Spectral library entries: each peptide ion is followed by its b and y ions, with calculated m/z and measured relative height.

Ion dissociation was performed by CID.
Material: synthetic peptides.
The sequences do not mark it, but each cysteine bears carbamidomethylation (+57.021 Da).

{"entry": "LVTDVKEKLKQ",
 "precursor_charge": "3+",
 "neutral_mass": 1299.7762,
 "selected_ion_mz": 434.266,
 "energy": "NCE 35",
 "peak_list": [[213.160, 6, "b(2)"], [387.248, 1, "y(6)²⁺"], [436.782, 2, "y(7)²⁺"], [494.295, 2, "y(8)²⁺"], [544.819, 100, "y(9)²⁺"], [577.861, 3, "b(10)²⁺"], [594.353, 5, "y(10)²⁺"]]}

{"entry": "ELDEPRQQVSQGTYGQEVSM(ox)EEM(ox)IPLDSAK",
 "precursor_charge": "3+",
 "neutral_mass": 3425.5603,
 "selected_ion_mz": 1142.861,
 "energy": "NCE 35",
 "peak_list": [[370.682, 2, "b(6)²⁺"], [372.219, 2, "y(7)²⁺"], [420.209, 6, "y(4)"], [434.712, 2, "b(7)²⁺"], [510.258, 3, "y(9)²⁺"], [533.293, 1, "y(5)"], [548.275, 2, "b(9)²⁺"], [574.779, 3, "y(10)²⁺"], [584.256, 5, "b(5)"], [630.346, 100, "y(6)"], [648.297, 3, "y(11)²⁺"], [655.820, 2, "b(11)²⁺"], [684.331, 1, "b(12)²⁺"], [691.813, 2, "y(12)²⁺"], [734.855, 3, "b(13)²⁺"], [740.357, 6, "b(6)"], [741.347, 3, "y(13)²⁺"], [743.430, 17, "y(7)"], [805.868, 2, "y(14)²⁺"], [816.387, 5, "b(14)²⁺"], [844.897, 4, "b(15)²⁺"], [868.416, 14, "b(7)"], [869.897, 9, "y(15)²⁺"], [890.465, 16, "y(8)"], [898.408, 6, "y(16)²⁺"], [908.927, 9, "b(16)²⁺"], [973.448, 12, "b(17)²⁺"], [979.940, 7, "y(17)²⁺"], [996.474, 11, "b(8)"], [1019.508, 13, "y(9)"], [1022.982, 32, "b(18)²⁺"], [1030.464, 4, "y(18)²⁺"], [1058.974, 19, "y(19)²⁺"], [1066.498, 7, "b(19)²⁺"], [1095.543, 40, "b(9)"], [1123.004, 14, "y(20)²⁺"], [1148.550, 3, "y(10)"], [1166.520, 18, "y(21)²⁺"], [1182.575, 9, "b(10)"], [1204.537, 8, "b(21)²⁺"], [1280.083, 1, "y(23)²⁺"], [1295.586, 10, "y(11)"], [1310.634, 14, "b(11)"], [1342.576, 15, "b(23)²⁺"], [1344.112, 13, "y(24)²⁺"], [1367.655, 13, "b(12)"], [1382.618, 50, "y(12)"], [1399.118, 75, "b(24)²⁺"], [1422.163, 3, "y(25)²⁺"], [1468.703, 8, "b(13)"], [1470.689, 18, "y(26)²⁺"], [1481.686, 9, "y(13)"], [1504.187, 8, "b(26)²⁺"], [1535.211, 3, "y(27)²⁺"], [1561.700, 3, "b(27)²⁺"], [1592.724, 3, "y(28)²⁺"], [1605.216, 2, "b(28)²⁺"], [1610.729, 6, "y(14)"], [1631.766, 10, "b(14)"], [1649.266, 2, "y(29)²⁺"], [1688.787, 6, "b(15)"], [1795.809, 5, "y(16)"], [1816.846, 2, "b(16)"], [1945.889, 1, "b(17)"]]}

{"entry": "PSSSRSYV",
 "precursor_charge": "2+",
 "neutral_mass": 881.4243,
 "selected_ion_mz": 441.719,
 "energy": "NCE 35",
 "peak_list": [[185.092, 25, "b(2)"], [258.132, 3, "b(5)²⁺"], [262.645, 9, "y(4)²⁺"], [272.124, 2, "b(3)"], [281.150, 4, "y(2)"], [301.648, 3, "b(6)²⁺"], [349.677, 1, "y(6)²⁺"], [359.156, 1, "b(4)"], [368.182, 19, "y(3)"], [383.180, 46, "b(7)²⁺"], [393.193, 1, "y(7)²⁺"], [515.257, 6, "b(5)"], [524.283, 4, "y(4)"], [602.289, 6, "b(6)"], [611.315, 15, "y(5)"], [698.347, 100, "y(6)"], [765.353, 18, "b(7)"], [785.379, 81, "y(7)"]]}